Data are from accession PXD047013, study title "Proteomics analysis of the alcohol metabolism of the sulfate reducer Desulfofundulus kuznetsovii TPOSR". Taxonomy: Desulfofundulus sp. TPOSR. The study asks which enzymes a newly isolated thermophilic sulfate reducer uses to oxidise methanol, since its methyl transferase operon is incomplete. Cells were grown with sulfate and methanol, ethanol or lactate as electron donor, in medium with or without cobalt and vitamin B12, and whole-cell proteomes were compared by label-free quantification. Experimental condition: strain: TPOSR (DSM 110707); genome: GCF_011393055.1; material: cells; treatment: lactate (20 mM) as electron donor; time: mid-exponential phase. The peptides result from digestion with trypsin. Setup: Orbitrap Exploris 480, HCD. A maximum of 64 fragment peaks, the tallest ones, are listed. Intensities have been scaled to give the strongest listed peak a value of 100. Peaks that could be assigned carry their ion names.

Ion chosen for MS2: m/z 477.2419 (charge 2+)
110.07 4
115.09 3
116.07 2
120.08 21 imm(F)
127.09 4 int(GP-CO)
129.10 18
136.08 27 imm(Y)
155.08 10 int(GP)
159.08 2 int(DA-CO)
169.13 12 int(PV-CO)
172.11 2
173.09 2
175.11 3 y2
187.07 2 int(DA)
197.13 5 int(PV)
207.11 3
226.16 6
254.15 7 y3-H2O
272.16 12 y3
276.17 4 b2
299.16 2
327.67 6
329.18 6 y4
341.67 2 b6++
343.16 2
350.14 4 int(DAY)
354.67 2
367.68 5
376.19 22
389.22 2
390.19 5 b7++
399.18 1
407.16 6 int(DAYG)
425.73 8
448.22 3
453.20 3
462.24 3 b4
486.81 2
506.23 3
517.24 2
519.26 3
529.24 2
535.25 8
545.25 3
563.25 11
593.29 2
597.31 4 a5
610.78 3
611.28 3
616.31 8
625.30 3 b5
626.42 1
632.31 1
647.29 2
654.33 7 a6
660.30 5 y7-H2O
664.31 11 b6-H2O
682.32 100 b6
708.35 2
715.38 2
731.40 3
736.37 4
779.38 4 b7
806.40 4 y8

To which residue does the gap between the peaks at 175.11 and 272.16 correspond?
The spacing comes out at 97.05. That corresponds to proline (P), residue mass 97.05.

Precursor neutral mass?
The value is 952.469 Da, the product of (m/z − 1.00728) and 2.

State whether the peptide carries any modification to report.
Nope.

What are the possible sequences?
* FKDAYGPVG, very strong

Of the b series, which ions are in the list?
b2, b4, b5, b6 and b7.

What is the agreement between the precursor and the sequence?
The error is +4.0 ppm relative to the theoretical m/z of 477.2400.

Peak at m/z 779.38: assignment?
m/z: 779.38 | Ion: b7 | Description: the first 7 residues (FKDAYGP), charge 1+